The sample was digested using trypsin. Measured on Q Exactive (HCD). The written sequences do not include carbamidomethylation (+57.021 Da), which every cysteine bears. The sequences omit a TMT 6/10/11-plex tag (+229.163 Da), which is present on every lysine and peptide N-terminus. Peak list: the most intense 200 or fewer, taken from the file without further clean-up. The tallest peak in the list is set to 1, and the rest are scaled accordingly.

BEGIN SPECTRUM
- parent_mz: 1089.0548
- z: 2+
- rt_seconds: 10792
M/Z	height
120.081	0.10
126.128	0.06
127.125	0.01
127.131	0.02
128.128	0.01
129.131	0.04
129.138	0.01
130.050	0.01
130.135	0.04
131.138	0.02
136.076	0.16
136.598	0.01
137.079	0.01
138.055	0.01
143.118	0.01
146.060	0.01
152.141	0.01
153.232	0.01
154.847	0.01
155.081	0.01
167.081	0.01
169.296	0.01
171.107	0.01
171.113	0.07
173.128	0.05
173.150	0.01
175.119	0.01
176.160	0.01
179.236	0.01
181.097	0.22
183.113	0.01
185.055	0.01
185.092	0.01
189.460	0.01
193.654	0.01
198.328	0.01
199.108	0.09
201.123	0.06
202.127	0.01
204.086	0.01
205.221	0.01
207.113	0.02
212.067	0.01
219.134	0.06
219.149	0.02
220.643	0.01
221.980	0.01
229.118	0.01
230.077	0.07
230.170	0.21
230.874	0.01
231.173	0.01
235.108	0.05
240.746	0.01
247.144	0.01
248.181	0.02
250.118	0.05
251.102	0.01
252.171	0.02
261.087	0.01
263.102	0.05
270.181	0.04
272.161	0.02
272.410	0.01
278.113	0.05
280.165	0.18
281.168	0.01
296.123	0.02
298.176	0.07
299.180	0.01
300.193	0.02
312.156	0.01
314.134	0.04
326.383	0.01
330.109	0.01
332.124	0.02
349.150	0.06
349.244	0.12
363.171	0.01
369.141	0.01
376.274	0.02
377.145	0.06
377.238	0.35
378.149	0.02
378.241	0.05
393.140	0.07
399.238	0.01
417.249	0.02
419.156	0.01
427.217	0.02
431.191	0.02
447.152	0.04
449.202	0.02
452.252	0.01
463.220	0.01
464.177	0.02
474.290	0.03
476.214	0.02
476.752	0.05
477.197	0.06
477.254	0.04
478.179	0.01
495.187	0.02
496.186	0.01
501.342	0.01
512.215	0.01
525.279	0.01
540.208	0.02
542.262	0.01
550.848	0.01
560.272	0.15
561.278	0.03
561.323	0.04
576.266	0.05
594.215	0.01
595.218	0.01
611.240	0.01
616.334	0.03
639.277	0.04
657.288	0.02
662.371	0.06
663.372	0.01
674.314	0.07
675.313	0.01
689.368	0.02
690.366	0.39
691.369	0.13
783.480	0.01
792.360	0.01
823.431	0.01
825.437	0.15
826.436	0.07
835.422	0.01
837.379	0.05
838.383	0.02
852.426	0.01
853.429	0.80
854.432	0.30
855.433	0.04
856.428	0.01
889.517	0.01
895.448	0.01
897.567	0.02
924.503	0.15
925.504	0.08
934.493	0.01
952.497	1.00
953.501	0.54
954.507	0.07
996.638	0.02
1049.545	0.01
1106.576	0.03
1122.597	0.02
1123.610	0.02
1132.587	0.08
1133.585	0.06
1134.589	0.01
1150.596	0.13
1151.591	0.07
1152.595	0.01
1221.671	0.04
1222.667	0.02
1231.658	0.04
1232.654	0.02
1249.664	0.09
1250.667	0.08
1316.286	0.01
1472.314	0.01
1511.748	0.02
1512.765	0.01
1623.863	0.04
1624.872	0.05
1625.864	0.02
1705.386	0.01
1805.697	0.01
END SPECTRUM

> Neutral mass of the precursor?
The m/z less the proton mass (1.00728), all multiplied by 2, is 2176.095 Da.

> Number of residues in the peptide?
17 residues in total.

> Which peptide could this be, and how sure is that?
1. FPSEYVPTVFDNYAVTV, 0.99

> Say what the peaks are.
imm F (120.081), reporter (126.128), reporter (127.125), reporter (127.131), reporter (128.128), reporter (129.131), reporter (129.138), reporter (130.135), reporter (131.138), imm Y (136.076), imm Y isotope (137.079), internal-AV-CO (143.118), internal-PS-H2O (167.081), internal-AV (171.113), internal-PT-H2O (181.097), internal-PS (185.092), internal-PT (199.108), y(2)-H2O (201.123), y(2)-H2O isotope (202.127), internal-YA-CO (207.113), y(2) (219.134), internal-VF-CO (219.149), internal-DN (230.077), tag ion (230.170), tag ion isotope (231.173), internal-YA (235.108), internal-VF (247.144), internal-NY-CO (250.118), internal-FD (263.102), internal-AVT (272.161), internal-NY (278.113), internal-VPT-H2O (280.165), internal-VPT-H2O isotope (281.168), internal-PSE-H2O (296.123), internal-VPT (298.176), internal-VPT isotope (299.180), y(3)-H2O (300.193), internal-PSE (314.134), internal-NYA (349.150), a(1) (349.244), internal-FDN (377.145), b(1) (377.238), internal-FDN isotope (378.149), b(1) isotope (378.241), internal-DNY (393.140), internal-TVFD (463.220), internal-DNYA (464.177), b(2) (474.290), internal-VFDN (476.214), internal-PSEY (477.197), internal-FDNY (540.208), internal-PTVFD (560.272), internal-PTVFD isotope (561.278), b(3) (561.323), internal-PSEYV (576.266), a(4) (662.371), a(4) isotope (663.372), internal-PTVFDN (674.314), internal-PTVFDN isotope (675.313), b(4) (690.366), b(4) isotope (691.369), a(5) (825.437), a(5) isotope (826.436), b(5)-H2O (835.422), b(5) (853.429), b(5) isotope (854.432), b(5) 2nd isotope (855.433), a(6) (924.503), a(6) isotope (925.504), b(6)-H2O (934.493), b(6) (952.497), b(6) isotope (953.501), b(6) 2nd isotope (954.507), b(7) (1049.545), a(8) (1122.597), a(8) isotope (1123.610), b(8)-H2O (1132.587), b(8)-H2O isotope (1133.585), b(8)-H2O 2nd isotope (1134.589), b(8) (1150.596), b(8) isotope (1151.591), b(8) 2nd isotope (1152.595), a(9) (1221.671), a(9) isotope (1222.667), b(9)-H2O (1231.658), b(9)-H2O isotope (1232.654), b(9) (1249.664), b(9) isotope (1250.667), b(11) (1511.748)

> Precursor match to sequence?
theoretical_mz=1089.0538; error=+0.9 ppm.

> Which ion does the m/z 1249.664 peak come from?
m/z 1249.664 represents b(9), namely the first 9 residues (FPSEYVPTV), charge 1+.

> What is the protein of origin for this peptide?
Cell division control protein 42 homolog (CDC42, P60953), residues 28 to 44.

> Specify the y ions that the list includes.
y2.